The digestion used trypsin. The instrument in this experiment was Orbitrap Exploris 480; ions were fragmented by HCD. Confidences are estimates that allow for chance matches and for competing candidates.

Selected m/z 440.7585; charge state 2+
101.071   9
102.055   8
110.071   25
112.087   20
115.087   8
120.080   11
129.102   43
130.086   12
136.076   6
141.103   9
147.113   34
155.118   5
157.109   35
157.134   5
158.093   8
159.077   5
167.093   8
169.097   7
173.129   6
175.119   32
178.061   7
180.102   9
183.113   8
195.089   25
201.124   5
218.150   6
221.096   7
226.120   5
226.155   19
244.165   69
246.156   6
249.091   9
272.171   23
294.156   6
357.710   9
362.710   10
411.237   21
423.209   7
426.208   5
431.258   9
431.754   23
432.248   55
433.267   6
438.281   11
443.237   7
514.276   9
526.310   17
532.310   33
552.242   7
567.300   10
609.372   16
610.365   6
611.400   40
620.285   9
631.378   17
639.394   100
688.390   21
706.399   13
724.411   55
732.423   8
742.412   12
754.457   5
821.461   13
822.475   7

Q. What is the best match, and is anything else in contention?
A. {"RPIAPGNR": 0.95}

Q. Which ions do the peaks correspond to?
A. y1 at 175.12; y4 at 443.24; y5 at 514.28; y7 at 724.41; y7^2 at 362.71; b4 at 438.28; b7 at 706.40; y1-H2O at 157.11; y1-NH3 at 158.09; y4-NH3 at 426.21; b7-H2O at 688.39; precursor-H2O^2 at 431.75; precursor-NH3^2 at 432.25; internal APG at 226.12; imm R-NH3 at 112.09

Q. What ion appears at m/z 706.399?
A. Ion b7 is the peak at m/z 706.399: the first 7 residues (RPIAPGN), charge 1+.

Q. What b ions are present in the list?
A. b4 and b7.